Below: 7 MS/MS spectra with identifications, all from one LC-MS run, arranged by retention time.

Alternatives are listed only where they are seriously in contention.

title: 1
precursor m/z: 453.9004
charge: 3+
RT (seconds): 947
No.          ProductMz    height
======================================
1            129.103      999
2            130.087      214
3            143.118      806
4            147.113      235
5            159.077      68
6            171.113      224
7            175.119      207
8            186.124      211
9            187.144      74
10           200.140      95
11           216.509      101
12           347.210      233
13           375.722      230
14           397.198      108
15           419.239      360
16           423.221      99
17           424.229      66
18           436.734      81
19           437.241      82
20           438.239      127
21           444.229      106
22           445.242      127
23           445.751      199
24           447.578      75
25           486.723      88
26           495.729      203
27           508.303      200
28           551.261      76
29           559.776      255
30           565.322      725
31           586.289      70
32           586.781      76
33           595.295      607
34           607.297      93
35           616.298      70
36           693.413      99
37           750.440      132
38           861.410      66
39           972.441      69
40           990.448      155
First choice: GLAKENEREGEK
Reliability: good, 90%
Formula: C55H94N18O22
Share of listed intensity explained: 54%
Observed mass: 1358.679 Da
Interpreted peaks: y1-H2O at 129.103, a2 at 143.118, y10 2+ at 595.295, y9 2+ at 559.776, y1 at 147.113, b2 at 171.113, y1-NH3 at 130.087, y8 2+ at 495.729, y8 at 990.448, y10 3+ at 397.198, b11 2+ at 607.297, y8-H2O 2+ at 486.723, y9-NH3 2+ at 551.261, y10-NH3 2+ at 586.781, y10-H2O 2+ at 586.289, y8-H2O at 972.441, y7 at 861.410

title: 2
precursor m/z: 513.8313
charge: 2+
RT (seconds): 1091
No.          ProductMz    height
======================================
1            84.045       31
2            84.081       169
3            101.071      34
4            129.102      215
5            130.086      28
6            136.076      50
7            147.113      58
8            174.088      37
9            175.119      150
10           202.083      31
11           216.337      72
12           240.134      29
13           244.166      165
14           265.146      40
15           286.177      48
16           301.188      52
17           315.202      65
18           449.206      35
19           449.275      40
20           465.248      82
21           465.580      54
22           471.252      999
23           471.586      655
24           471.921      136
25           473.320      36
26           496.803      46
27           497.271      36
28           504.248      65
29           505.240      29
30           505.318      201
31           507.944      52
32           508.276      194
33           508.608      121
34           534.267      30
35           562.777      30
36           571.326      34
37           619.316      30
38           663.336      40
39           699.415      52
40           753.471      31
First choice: KQLVRQVR
Reliability: good, 90%
Formula: C44H83N17O11
Share of listed intensity explained: 15%
Observed mass: 1025.648 Da
Interpreted peaks: prec-NH3 2+ at 505.318, immonium K-NH3 at 84.081, y1 at 175.119, immonium Q at 101.071, immonium Q-NH3 at 84.045, b6 at 753.471, b2-NH3 at 240.134

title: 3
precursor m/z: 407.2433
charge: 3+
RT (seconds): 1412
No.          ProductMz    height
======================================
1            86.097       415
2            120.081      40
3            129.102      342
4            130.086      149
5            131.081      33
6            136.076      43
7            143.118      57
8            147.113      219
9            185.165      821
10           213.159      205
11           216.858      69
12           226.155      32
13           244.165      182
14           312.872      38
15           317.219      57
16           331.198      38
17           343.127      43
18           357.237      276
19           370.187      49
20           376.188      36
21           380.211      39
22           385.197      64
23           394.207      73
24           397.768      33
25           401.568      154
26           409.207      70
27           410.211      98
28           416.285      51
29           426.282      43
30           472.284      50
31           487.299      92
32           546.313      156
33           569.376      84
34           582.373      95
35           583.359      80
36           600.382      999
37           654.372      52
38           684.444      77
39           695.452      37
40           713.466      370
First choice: KVREYQVGIK
Reliability: good, 90%
Formula: C55H94N16O15
Share of listed intensity explained: 30%
Observed mass: 1218.708 Da
Interpreted peaks: immonium L/I at 86.097, y1-H2O at 129.102, y1 at 147.113, y9 2+ at 546.313, prec-NH3 3+ at 401.568, y1-NH3 at 130.086, y7-NH3 2+ at 410.211, b6-NH3 2+ at 394.207, y3 at 317.219, y4 at 416.285, immonium Y at 136.076

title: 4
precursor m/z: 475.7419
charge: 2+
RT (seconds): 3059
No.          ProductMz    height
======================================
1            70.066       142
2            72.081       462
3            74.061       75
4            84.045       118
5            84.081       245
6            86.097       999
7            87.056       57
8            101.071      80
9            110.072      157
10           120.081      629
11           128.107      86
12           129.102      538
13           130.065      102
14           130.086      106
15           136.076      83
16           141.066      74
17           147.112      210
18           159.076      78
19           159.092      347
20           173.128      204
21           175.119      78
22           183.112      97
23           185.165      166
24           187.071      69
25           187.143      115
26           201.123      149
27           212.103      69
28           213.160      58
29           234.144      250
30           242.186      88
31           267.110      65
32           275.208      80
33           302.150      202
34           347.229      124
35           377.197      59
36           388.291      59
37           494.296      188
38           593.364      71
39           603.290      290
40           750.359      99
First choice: VTFPECVR
Reliability: good, 90%
Formula: C42H67N11O12S
Share of listed intensity explained: 36%
Observed mass: 949.469 Da
Interpreted peaks: immonium F at 120.081, immonium V at 72.081, y5 at 603.290, a2 at 173.128, y5 2+ at 302.150, b2 at 201.123, immonium P at 70.066, immonium E-H2O at 84.045, y6 at 750.359, b2-H2O at 183.112, y1 at 175.119, immonium T at 74.061, y3 at 377.197

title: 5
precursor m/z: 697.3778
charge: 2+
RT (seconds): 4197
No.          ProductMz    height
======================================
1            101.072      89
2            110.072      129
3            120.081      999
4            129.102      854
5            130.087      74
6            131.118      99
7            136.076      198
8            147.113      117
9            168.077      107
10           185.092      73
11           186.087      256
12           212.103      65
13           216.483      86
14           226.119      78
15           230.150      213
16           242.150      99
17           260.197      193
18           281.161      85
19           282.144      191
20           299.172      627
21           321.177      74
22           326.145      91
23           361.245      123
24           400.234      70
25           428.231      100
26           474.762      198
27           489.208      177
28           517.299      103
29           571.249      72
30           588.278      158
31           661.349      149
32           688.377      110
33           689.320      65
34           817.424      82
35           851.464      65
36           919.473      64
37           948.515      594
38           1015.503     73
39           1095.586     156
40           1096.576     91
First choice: QGLFPNNYVTKI
Reliability: firm, 99%
Formula: C65H100N16O18
Share of listed intensity explained: 67%
Observed mass: 1392.741 Da
Interpreted peaks: immonium F at 120.081, b3 at 299.172, y8 at 948.515, b2 at 186.087, TK internal at 230.150, y8 2+ at 474.762, immonium Y at 136.076, y2 at 260.197, b3-NH3 at 282.144, PNNY internal at 489.208, PNNYV internal at 588.278, y9 at 1095.586, y3 at 361.245, prec-H2O 2+ at 688.377, b2-H2O at 168.077, b4-H2O at 428.231, PNN internal at 326.145, a1 at 101.072, b3-H2O at 281.161, b9-H2O at 1015.503, y7 at 851.464, PN internal at 212.103

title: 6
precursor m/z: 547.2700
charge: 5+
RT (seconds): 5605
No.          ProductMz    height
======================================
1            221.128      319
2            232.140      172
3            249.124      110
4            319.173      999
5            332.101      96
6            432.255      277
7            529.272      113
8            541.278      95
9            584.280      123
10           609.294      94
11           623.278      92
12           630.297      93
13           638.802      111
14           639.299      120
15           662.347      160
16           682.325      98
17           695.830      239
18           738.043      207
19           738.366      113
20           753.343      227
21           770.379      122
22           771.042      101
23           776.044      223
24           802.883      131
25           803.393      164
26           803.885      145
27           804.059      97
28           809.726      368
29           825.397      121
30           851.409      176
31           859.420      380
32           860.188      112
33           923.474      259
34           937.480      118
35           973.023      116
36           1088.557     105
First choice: GTFTDDLHKLVDNWARDAMNLSGR
Reliability: good, 90%
Formula: C117H182N36O38S
Share of listed intensity explained: 63%
Observed mass: 2731.314 Da
Interpreted peaks: y3 at 319.173, y15 2+ at 859.420, y21 3+ at 809.726, TF-CO internal at 221.128, y4 at 432.255, y16 2+ at 923.474, y12 2+ at 695.830, y13 2+ at 753.343, y20 3+ at 776.044, y2 at 232.140, y14 2+ at 802.883, y11 2+ iso1 at 639.299, y5-NH3 at 529.272, y11 2+ at 638.802, TF internal at 249.124, y11-NH3 2+ at 630.297

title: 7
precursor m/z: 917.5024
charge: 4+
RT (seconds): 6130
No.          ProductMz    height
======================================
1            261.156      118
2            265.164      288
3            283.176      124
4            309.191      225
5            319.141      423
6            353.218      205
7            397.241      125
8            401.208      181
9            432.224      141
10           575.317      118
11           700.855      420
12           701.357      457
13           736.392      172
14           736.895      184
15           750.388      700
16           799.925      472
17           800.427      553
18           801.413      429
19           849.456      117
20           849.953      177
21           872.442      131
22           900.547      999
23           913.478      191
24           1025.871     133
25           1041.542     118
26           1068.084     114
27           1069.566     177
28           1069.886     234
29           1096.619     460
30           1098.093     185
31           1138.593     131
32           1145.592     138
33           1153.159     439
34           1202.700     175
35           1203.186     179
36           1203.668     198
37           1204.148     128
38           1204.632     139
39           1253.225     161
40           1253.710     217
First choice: NGFLLLSDSNTTVLGGEVEHLIDKWALQRSLLK
Reliability: good, 90%
Formula: C165H268N44O50
Share of listed intensity explained: 21%
Observed mass: 3665.980 Da
Interpreted peaks: y19 2+ at 1096.619, y20 2+ at 1153.159, b3 at 319.141, b29 3+ at 1069.886, y21 2+ at 1202.700, y22 2+ at 1253.225, b4 at 432.224, y18 2+ at 1068.084

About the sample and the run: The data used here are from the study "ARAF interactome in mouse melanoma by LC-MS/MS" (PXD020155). The sample under study is from Mus musculus. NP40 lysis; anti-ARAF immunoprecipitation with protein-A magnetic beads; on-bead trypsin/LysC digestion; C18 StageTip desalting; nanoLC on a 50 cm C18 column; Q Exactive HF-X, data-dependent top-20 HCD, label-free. Recorded for this sample: strain: NRAS-mutated mouse melanoma cells; material: cultured melanoma cells; medium: HAM F-12 with 10% fetal bovine serum; extract: anti-ARAF immunoprecipitation, on-bead tryptic digest. The sample was digested using trypsin. Peptides were fragmented with HCD and the spectra were recorded on Q Exactive HF-X.